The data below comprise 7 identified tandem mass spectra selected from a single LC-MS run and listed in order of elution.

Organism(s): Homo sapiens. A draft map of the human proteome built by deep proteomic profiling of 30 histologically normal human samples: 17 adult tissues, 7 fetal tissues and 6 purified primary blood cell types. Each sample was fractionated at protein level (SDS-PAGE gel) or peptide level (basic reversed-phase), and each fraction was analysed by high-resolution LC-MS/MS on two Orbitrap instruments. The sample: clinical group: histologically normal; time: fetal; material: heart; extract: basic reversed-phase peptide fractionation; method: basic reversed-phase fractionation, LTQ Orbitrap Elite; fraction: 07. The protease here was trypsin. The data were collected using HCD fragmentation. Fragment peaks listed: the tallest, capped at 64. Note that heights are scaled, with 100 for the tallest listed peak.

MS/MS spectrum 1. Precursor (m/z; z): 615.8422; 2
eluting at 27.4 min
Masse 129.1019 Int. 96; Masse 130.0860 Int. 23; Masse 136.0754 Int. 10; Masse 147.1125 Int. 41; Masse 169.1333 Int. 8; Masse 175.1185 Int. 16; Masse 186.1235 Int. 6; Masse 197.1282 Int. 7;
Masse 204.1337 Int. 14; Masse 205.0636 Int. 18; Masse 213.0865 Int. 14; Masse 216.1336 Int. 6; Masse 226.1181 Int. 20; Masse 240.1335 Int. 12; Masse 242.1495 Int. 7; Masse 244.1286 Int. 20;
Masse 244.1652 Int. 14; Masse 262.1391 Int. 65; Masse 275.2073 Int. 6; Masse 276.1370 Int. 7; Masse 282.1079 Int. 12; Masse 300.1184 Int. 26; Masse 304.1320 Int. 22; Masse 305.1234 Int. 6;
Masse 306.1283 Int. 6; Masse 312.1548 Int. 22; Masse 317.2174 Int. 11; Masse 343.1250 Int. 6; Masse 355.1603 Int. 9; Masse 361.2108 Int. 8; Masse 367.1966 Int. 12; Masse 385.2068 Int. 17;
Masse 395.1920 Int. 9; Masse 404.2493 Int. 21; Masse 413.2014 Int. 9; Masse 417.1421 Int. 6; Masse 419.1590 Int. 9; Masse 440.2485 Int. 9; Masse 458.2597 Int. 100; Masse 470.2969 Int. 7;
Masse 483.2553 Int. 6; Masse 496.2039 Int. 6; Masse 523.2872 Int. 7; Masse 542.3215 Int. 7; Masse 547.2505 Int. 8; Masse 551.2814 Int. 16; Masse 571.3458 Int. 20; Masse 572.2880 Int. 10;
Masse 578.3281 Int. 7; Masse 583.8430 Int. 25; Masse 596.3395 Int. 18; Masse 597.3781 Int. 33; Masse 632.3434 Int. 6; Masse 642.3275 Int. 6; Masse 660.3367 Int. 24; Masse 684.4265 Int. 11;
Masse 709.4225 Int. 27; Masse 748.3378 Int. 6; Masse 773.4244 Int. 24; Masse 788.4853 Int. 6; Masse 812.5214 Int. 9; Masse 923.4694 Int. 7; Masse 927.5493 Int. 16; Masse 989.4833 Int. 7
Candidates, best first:
1. M[+15.9949]GVDKIIPVDK [99%]
Modified residues: oxidation on M1
Peak identities: 458.2597 -> y4, 129.1019 -> y1-H2O, 262.1391 -> y2, 147.1125 -> y1, 709.4225 -> b7-CH4SO, 583.8430 -> precursor-CH4SO(2+), 773.4244 -> b7, 660.3367 -> b6, 130.0860 -> y1-NH3, 304.1320 -> b3, 312.1548 -> PVD internal, 244.1286 -> y2-H2O, 571.3458 -> y5, 205.0636 -> b2, 596.3395 -> b6-CH4SO, 927.5493 -> y8, 240.1335 -> b3-CH4SO, 684.4265 -> y6, 812.5214 -> y7, 419.1590 -> b4, 355.1603 -> b4-CH4SO, 440.2485 -> y4-H2O, 547.2505 -> b5, 169.1333 -> PV-CO internal, 361.2108 -> y3, 470.2969 -> DKII internal, 276.1370 -> a3, 542.3215 -> y10(2+), 197.1282 -> PV internal, 483.2553 -> b5-CH4SO, 632.3434 -> a6, 642.3275 -> b6-H2O

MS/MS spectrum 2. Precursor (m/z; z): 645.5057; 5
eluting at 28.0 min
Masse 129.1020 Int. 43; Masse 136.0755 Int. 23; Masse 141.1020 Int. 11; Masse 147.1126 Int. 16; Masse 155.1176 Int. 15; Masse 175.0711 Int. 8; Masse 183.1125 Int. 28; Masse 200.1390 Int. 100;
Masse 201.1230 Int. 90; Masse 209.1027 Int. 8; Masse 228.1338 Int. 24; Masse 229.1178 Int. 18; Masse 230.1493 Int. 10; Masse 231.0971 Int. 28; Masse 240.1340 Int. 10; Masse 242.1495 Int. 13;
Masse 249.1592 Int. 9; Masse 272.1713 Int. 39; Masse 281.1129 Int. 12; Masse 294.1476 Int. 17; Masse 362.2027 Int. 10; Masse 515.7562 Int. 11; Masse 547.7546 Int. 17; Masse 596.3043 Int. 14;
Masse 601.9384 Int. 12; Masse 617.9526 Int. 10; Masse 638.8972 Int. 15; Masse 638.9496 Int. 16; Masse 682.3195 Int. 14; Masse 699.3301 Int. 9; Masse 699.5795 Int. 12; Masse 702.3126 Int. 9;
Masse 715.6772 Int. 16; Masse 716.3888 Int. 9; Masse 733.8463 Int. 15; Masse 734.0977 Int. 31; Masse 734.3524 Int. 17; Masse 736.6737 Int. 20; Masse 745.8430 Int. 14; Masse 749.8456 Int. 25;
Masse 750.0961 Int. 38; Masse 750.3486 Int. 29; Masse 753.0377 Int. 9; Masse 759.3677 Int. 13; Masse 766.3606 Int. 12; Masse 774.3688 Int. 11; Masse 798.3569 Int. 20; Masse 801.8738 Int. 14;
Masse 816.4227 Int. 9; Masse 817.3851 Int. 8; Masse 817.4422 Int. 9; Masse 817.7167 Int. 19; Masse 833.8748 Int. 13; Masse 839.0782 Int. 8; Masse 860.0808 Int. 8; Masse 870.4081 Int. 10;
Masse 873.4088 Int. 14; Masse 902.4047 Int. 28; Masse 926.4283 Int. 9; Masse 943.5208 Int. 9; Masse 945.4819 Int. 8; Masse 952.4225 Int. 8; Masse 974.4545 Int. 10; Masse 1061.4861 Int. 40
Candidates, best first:
1. NLSDSEKELYIQHAKEDETRYHNEM[+15.9949]K [90%]
Modified residues: oxidation on M25
Peak identities: 200.1390 -> a2, 129.1020 -> y1-H2O, 902.4047 -> y14(2+), 228.1338 -> b2, 136.0755 -> imm. Y, 798.3569 -> y12(2+), 736.6737 -> y17(3+), 817.7167 -> y19(3+) M+1, 547.7546 -> y8(2+), 294.1476 -> y2, 147.1126 -> y1, 801.8738 -> y13-CH4SO(2+), 682.3195 -> y16(3+), 833.8748 -> y13(2+), 601.9384 -> y14(3+), 766.3606 -> y12-CH4SO(2+), 515.7562 -> y8-CH4SO(2+), 870.4081 -> y14-CH4SO(2+), 230.1493 -> y2-CH4SO, 817.3851 -> y19(3+), 860.0808 -> y20(3+)

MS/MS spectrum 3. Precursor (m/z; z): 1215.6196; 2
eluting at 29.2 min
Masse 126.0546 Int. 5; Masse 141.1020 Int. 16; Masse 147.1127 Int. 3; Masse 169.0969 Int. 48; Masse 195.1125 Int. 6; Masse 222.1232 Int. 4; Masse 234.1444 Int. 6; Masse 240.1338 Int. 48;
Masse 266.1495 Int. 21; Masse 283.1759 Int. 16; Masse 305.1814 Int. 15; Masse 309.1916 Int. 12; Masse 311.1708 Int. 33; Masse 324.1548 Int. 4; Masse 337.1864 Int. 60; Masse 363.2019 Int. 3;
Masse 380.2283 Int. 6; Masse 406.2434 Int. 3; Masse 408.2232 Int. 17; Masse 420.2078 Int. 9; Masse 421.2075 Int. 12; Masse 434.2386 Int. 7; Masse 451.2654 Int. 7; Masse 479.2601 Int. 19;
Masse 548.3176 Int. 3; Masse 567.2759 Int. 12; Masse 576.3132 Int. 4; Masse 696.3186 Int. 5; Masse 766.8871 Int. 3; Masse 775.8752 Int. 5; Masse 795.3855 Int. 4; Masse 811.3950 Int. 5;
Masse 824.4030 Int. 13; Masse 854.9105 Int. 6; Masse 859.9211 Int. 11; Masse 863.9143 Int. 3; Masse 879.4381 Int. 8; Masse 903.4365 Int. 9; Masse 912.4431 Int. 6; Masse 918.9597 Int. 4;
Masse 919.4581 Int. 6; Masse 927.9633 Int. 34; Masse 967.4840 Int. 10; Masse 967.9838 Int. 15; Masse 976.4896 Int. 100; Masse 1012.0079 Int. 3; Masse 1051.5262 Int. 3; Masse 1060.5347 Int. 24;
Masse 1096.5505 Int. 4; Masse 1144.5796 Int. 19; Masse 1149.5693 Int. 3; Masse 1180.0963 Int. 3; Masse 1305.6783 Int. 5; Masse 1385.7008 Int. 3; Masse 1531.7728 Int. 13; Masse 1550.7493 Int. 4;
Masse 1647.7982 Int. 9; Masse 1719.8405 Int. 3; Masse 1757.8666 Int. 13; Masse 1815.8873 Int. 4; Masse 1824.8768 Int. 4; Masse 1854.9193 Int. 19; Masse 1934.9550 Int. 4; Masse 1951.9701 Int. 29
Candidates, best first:
1. AAPAPAPPPEPERPKEVEFDASK [99%]
Modified residues: none
Peak identities: 976.4896 -> y17(2+), 337.1864 -> APAP internal, 169.0969 -> AP internal, 240.1338 -> b3, 927.9633 -> y16(2+), 311.1708 -> b4, 1951.9701 -> y17, 1060.5347 -> y19(2+), 266.1495 -> PAP internal, 479.2601 -> b6, 1144.5796 -> y21(2+), 1854.9193 -> y16, 408.2232 -> b5, 141.1020 -> AP-CO internal, 283.1759 -> a4, 967.9838 -> y17-NH3(2+), 305.1814 -> y3, 1757.8666 -> y15, 1531.7728 -> y13, 421.2075 -> PPPE internal, 567.2759 -> y5, 967.4840 -> y17-H2O(2+), 420.2078 -> y4, 879.4381 -> y15(2+), 451.2654 -> a6, 434.2386 -> PAPAP internal, 234.1444 -> y2, 919.4581 -> y16-NH3(2+), 195.1125 -> PP internal, 380.2283 -> a5, 696.3186 -> y6, 1305.6783 -> y11, 1934.9550 -> y17-NH3, 324.1548 -> PPE internal, 576.3132 -> b7, 918.9597 -> y16-H2O(2+), 222.1232 -> b3-H2O, 795.3855 -> y7, 363.2019 -> PAPP internal, 1012.0079 -> y18(2+), 1051.5262 -> y19-H2O(2+), 1180.0963 -> y22(2+), 147.1127 -> y1, 1149.5693 -> y10, 548.3176 -> a7

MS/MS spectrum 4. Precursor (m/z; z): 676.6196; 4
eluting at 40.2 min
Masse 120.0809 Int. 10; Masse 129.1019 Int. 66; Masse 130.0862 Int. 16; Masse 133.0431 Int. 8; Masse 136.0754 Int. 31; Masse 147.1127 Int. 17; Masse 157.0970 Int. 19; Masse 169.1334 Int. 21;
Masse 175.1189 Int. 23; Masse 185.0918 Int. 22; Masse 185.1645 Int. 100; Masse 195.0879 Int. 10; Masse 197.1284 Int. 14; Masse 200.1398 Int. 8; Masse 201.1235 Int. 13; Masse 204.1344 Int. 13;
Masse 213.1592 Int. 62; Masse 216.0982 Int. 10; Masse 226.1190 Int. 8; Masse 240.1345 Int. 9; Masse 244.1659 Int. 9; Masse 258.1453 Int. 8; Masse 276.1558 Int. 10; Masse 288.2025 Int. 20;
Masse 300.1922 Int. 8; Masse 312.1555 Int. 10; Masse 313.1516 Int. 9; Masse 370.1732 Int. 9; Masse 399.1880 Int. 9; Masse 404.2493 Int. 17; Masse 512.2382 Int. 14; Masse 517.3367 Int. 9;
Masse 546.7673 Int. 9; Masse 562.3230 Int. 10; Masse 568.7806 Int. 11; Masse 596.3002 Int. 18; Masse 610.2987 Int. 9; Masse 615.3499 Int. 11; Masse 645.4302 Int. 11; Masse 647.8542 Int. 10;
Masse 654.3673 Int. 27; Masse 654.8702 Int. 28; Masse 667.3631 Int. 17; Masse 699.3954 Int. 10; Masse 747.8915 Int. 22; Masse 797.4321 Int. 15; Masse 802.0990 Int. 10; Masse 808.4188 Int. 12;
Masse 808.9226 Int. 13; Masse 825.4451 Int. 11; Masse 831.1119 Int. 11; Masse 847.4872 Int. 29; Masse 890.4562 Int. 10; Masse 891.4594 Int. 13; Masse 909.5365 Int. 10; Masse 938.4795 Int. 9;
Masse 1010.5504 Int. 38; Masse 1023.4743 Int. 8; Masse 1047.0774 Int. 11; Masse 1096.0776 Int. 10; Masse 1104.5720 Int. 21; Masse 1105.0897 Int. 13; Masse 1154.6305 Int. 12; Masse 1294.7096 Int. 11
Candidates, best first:
1. VLSPVDSGNKLVAEGNLYSDKIKEK [99%]
Modified residues: none
Peak identities: 185.1645 -> a2, 129.1019 -> y1-H2O, 213.1592 -> b2, 1010.5504 -> y8, 136.0754 -> imm. Y, 847.4872 -> y7, 185.0918 -> SP internal, 747.8915 -> y13(2+), 169.1334 -> PV-CO internal, 1104.5720 -> y20(2+), 157.0970 -> SP-CO internal, 404.2493 -> y3, 147.1127 -> y1, 130.0862 -> y1-NH3, 797.4321 -> y14(2+), 197.1284 -> PV internal, 201.1235 -> LS internal, 1294.7096 -> y11, 1047.0774 -> y19(2+), 645.4302 -> y5, 831.1119 -> y23(3+), 1096.0776 -> y20-NH3(2+), 802.0990 -> y22(3+), 562.3230 -> y9(2+), 647.8542 -> y11(2+), 276.1558 -> y2, 312.1555 -> PVD internal, 399.1880 -> SPVD internal, 517.3367 -> y4, 300.1922 -> b3, 258.1453 -> y2-H2O

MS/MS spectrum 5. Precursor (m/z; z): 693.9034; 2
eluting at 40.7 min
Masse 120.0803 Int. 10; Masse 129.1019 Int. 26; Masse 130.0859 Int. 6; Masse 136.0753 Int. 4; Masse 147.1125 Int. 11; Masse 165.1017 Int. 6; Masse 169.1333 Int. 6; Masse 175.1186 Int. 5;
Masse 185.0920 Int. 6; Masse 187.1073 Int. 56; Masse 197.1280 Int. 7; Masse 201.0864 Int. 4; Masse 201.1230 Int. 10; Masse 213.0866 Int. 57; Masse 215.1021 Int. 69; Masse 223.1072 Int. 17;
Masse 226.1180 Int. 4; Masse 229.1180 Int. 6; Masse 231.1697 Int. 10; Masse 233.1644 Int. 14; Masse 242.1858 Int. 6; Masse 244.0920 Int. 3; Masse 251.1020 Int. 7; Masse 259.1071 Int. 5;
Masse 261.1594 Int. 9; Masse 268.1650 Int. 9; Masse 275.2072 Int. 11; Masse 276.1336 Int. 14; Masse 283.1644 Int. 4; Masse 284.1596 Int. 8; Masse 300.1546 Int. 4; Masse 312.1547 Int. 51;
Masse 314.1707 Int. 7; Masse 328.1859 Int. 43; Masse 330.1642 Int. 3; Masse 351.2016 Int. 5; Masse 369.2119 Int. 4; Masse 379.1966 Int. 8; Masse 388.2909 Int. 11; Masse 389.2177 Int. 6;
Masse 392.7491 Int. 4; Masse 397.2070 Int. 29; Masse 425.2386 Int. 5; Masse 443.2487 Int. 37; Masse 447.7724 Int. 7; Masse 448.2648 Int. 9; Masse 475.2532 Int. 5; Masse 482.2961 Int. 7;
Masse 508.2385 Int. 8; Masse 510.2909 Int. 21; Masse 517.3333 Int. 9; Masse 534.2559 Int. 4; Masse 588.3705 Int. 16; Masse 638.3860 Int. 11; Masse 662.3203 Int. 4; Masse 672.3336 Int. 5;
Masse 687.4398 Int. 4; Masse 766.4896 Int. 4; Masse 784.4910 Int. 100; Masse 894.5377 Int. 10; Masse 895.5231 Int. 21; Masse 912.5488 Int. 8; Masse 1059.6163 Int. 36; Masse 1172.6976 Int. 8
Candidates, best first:
1. N[+0.9840]VIFQPVAELKK [99%]
Modified residues: deamidation on N1
Peak identities: 784.4910 -> y7, 215.1021 -> b2, 187.1073 -> a2, 328.1859 -> b3, 1059.6163 -> y9, 397.2070 -> PVAE internal, 129.1019 -> y1-H2O, 510.2909 -> PVAEL internal, 895.5231 -> y8-NH3, 588.3705 -> y5, 276.1336 -> FQ internal, 233.1644 -> IF-CO internal, 638.3860 -> PVAELK internal, 388.2909 -> y3, 275.2072 -> y2, 147.1125 -> y1, 894.5377 -> y8-H2O, 120.0803 -> imm. F, 268.1650 -> PVA internal, 448.2648 -> y8-NH3(2+), 261.1594 -> IF internal, 517.3333 -> y4, 912.5488 -> y8, 1172.6976 -> y10, 447.7724 -> y8-H2O(2+), 314.1707 -> AEL internal, 197.1280 -> PV internal, 242.1858 -> LK internal, 389.2177 -> IFQ internal, 130.0859 -> y1-NH3, 169.1333 -> PV-CO internal, 475.2532 -> b4, 201.0864 -> AE internal, 226.1180 -> QP internal, 300.1546 -> VAE internal, 687.4398 -> y6, 392.7491 -> y7(2+)

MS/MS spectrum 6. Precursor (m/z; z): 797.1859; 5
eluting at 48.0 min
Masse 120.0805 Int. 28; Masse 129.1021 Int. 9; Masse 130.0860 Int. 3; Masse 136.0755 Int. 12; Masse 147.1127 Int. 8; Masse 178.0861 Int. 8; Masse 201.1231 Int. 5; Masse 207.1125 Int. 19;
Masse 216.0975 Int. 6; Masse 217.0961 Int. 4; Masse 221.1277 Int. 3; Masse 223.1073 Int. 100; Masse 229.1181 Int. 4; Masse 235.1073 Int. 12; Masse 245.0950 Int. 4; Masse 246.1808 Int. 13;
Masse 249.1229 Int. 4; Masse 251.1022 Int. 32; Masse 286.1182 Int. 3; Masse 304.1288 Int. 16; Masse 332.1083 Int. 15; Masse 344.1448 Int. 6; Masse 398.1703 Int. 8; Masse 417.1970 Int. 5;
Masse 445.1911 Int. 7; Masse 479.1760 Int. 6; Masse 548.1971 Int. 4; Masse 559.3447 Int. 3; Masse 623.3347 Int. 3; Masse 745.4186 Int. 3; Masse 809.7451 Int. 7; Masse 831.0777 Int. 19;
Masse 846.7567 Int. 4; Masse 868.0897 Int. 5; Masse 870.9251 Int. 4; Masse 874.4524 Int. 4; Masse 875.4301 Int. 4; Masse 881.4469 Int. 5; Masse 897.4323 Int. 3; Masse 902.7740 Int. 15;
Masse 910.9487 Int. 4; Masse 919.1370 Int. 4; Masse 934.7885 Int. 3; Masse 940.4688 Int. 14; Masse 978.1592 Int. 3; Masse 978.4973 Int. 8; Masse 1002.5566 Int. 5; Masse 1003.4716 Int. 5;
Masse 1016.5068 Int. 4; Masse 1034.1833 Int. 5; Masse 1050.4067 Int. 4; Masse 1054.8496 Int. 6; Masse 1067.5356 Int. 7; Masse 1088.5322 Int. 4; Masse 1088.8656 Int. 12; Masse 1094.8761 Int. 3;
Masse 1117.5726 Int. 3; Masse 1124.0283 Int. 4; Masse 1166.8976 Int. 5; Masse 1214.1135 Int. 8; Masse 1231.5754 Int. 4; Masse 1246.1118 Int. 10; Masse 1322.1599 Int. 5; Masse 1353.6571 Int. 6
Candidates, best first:
1. SYFSSFTDDIISQPM[+15.9949]LKGEKSDEDKDKEGEALEVK [99%]
Modified residues: oxidation on M15
Peak identities: 223.1073 -> a2, 251.1022 -> b2, 120.0805 -> imm. F, 207.1125 -> FS-CO internal, 831.0777 -> y22(3+), 332.1083 -> TDD internal, 902.7740 -> y24(3+), 940.4688 -> y25(3+), 246.1808 -> y2, 136.0755 -> imm. Y, 235.1073 -> FS internal, 1088.8656 -> y29(3+) M+1, 1246.1118 -> y22(2+), 129.1021 -> y1-H2O, 398.1703 -> b3, 978.4973 -> y26(3+) M+1, 147.1127 -> y1, 1214.1135 -> y22-CH4SO(2+), 445.1911 -> TDDI internal, 1067.5356 -> y19(2+), 216.0975 -> SQ internal, 344.1448 -> DDI internal, 479.1760 -> FTDD internal, 1353.6571 -> y24(2+), 1054.8496 -> y28(3+), 1003.4716 -> y18(2+), 201.1231 -> IS internal, 1016.5068 -> y27(3+), 217.0961 -> FS-H2O internal, 1050.4067 -> b9, 874.4524 -> y8, 249.1229 -> FT internal, 229.1181 -> DI internal, 245.0950 -> PM[+15.9949] internal, 1088.5322 -> y29(3+), 978.1592 -> y26(3+), 1117.5726 -> y10, 221.1277 -> FT-CO internal, 130.0860 -> y1-NH3, 559.3447 -> y5, 623.3347 -> y11(2+)

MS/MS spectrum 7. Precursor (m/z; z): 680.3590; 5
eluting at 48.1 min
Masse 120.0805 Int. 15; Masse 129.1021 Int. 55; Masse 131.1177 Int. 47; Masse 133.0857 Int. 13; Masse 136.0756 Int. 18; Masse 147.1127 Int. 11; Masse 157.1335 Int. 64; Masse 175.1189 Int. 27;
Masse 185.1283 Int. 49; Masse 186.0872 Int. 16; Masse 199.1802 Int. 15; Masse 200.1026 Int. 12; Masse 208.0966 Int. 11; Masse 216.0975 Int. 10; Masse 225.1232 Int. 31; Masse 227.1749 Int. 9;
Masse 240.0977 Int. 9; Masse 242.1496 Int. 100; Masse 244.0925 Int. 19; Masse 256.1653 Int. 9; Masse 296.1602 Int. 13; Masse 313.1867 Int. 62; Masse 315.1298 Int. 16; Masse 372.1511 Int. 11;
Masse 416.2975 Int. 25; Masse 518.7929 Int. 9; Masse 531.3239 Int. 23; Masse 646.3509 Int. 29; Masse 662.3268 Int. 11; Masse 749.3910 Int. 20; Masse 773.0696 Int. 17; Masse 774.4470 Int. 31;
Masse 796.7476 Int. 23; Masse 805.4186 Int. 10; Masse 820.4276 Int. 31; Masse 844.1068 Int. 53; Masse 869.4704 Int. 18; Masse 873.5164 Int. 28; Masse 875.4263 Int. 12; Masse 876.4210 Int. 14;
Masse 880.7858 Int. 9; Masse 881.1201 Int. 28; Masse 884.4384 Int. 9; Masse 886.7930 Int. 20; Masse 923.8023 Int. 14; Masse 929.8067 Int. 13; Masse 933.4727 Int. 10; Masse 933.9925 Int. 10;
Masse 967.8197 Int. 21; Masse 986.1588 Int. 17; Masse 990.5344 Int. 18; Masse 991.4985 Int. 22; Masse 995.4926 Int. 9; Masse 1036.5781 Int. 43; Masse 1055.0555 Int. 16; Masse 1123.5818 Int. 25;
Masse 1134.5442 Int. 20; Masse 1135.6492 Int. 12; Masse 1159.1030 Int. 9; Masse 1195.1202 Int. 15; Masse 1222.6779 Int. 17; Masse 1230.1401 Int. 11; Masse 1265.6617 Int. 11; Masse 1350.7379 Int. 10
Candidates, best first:
1. LQALANEQAAAAHELEKMQQSVYVKDDKIR [99%]
Modified residues: none
Peak identities: 242.1496 -> b2, 157.1335 -> AL-CO internal, 313.1867 -> b3, 844.1068 -> y22(3+), 185.1283 -> AL internal, 1036.5781 -> y8, 820.4276 -> y21(3+), 774.4470 -> y6, 225.1232 -> b2-NH3, 646.3509 -> y5, 873.5164 -> y7, 175.1189 -> y1, 416.2975 -> y3, 1123.5818 -> y18(2+), 531.3239 -> y4, 796.7476 -> y20(3+), 991.4985 -> y26(3+), 967.8197 -> y25(3+), 886.7930 -> y23(3+), 749.3910 -> y18(3+), 244.0925 -> NE internal, 990.5344 -> y16(2+), 869.4704 -> y14(2+), 136.0756 -> imm. Y, 773.0696 -> y19(3+), 1222.6779 -> y10, 1055.0555 -> y17(2+), 315.1298 -> ANE internal, 186.0872 -> AN internal, 929.8067 -> y24(3+), 296.1602 -> b3-NH3, 200.1026 -> QA internal, 1135.6492 -> y9, 372.1511 -> NEQ internal, 1230.1401 -> y21(2+), 1265.6617 -> y22(2+), 805.4186 -> y13(2+), 933.9925 -> y15(2+), 216.0975 -> QS internal, 1350.7379 -> y11, 518.7929 -> y8(2+), 1159.1030 -> y19(2+), 256.1653 -> ALA internal